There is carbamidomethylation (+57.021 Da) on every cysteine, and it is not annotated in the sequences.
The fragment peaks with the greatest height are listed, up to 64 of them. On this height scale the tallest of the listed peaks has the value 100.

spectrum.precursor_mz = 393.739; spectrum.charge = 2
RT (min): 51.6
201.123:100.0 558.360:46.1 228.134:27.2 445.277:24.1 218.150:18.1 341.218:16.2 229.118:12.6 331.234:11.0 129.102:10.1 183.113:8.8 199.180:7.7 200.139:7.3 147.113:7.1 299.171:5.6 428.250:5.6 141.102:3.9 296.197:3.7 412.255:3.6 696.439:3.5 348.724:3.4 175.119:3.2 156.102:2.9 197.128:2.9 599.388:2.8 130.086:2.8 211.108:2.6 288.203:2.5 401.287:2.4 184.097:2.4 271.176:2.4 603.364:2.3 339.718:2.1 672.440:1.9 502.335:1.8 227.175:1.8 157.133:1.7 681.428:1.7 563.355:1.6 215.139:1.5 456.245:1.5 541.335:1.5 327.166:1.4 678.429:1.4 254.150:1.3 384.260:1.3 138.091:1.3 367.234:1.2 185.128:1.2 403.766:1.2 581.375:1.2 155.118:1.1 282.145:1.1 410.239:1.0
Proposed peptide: DLINLAK
Conf.: near certain
Elemental formula: C35H63N9O11 | Matched intensity: 82% | Bond coverage: 5 of 6 | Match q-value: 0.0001 | Protein match: rRNA 2'-O-methyltransferase fibrillarin (FBL, P22087) | Taxon: Homo sapiens | Precursor neutral mass: 785.463 Da
Fragment matches: 129.102 y1-H2O; 130.086 y1-NH3; 147.113 y1; 157.133 int. LA-CO; 185.128 int. LA; 199.180 int. LI-CO; 200.139 y2-H2O; 201.123 a2; 211.108 b2-H2O; 218.150 y2; 227.175 int. LI; 228.134 int. IN; 229.118 b2; 299.171 int. NLA; 331.234 y3; 341.218 int. LIN; 412.255 int. INLA; 428.250 y4-NH3; 445.277 y4; 456.245 b4; 541.335 y5-NH3; 558.360 y5

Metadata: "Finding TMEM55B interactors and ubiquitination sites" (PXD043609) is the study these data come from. The sample was obtained from Homo sapiens. The sample: strain: U2OS; material: cells; genotype: overexpression of TMEM55B-GFP; extract: GFP immunoprecipitation, gel bands. The protease used was trypsin. Which instrument and fragmentation? Orbitrap Fusion Lumos and HCD.